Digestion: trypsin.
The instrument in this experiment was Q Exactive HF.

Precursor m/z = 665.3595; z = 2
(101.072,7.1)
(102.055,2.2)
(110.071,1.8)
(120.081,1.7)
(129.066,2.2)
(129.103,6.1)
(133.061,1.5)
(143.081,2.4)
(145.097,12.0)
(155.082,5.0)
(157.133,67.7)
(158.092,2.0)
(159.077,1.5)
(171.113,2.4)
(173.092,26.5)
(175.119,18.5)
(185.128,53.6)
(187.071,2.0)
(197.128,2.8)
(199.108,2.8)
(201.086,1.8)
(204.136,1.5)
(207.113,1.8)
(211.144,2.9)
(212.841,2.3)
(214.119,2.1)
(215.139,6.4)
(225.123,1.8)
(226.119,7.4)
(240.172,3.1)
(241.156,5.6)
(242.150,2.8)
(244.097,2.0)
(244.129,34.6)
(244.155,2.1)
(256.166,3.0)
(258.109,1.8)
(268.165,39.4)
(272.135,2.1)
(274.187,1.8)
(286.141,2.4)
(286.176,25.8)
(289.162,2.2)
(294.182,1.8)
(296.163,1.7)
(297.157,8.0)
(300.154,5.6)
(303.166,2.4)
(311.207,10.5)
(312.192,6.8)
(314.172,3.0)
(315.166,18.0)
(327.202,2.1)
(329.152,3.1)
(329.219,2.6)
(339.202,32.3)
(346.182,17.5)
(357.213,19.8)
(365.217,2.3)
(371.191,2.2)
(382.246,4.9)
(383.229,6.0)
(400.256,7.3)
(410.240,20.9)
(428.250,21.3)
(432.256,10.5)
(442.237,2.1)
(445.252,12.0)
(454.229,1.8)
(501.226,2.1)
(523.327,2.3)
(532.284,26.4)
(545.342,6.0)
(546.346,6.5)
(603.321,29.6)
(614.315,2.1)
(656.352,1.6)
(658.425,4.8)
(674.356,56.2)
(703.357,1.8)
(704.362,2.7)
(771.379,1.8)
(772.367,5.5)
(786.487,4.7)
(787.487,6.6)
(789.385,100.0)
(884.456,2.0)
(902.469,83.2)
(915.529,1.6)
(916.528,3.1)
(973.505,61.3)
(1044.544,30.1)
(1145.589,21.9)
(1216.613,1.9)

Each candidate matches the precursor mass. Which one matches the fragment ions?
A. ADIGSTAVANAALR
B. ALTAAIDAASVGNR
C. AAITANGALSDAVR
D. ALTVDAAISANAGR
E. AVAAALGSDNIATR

Answer: B, ALTAAIDAASVGNR.

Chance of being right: 0.99
Annotated peaks: 175.119 is y1 | 289.162 is y2 | 346.182 is y3 | 445.252 is y4 | 532.284 is y5 | 603.321 is y6 | 674.356 is y7 | 789.385 is y8 | 902.469 is y9 | 973.505 is y10 | 1044.544 is y11 | 1145.589 is y12 | 185.128 is b2 | 286.176 is b3 | 357.213 is b4 | 428.250 is b5 | 158.092 is y1-NH3 | 272.135 is y2-NH3 | 771.379 is y8-H2O | 884.456 is y9-H2O | 268.165 is b3-H2O | 339.202 is b4-H2O | 410.240 is b5-H2O | 523.327 is b6-H2O | 157.133 is a2 | 329.219 is a4 | 400.256 is a5 | 143.081 is internal-AA | 145.097 is internal-TA-CO | 155.082 is internal-TA-H2O | 159.077 is internal-AS | 173.092 is internal-TA | 187.071 is internal-DA | 197.128 is internal-LT-H2O | 215.139 is internal-LT | 226.119 is internal-TAA-H2O | 244.129 is internal-TAA | 256.166 is internal-AAI | 258.109 is internal-DAA | 300.154 is internal-AID | 315.166 is internal-ASVG | 371.191 is internal-AAID